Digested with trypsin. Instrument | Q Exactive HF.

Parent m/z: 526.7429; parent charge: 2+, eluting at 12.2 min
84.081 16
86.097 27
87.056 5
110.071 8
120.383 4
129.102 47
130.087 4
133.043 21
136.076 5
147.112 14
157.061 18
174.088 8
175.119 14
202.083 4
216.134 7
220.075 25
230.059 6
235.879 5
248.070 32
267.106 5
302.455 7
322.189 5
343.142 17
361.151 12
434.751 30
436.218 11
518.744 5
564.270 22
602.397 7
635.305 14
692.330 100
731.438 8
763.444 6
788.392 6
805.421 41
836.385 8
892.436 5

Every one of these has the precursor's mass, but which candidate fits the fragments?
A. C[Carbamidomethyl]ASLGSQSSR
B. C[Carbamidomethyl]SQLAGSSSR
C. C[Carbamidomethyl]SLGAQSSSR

C: C[Carbamidomethyl]SLGAQSSSR. Compare the matched b and y ions: 3 for A, 6 for B and 9 for C.

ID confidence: 99%
Peak identities:
- 175.119: y1
- 436.218: y4
- 564.270: y5
- 635.305: y6
- 692.330: y7
- 805.421: y8
- 892.436: y9
- 248.070: b2
- 361.151: b3
- 788.392: y8-NH3
- 230.059: b2-H2O
- 343.142: b3-H2O
- 133.043: a1
- 220.075: a2
- 86.097: imm L/I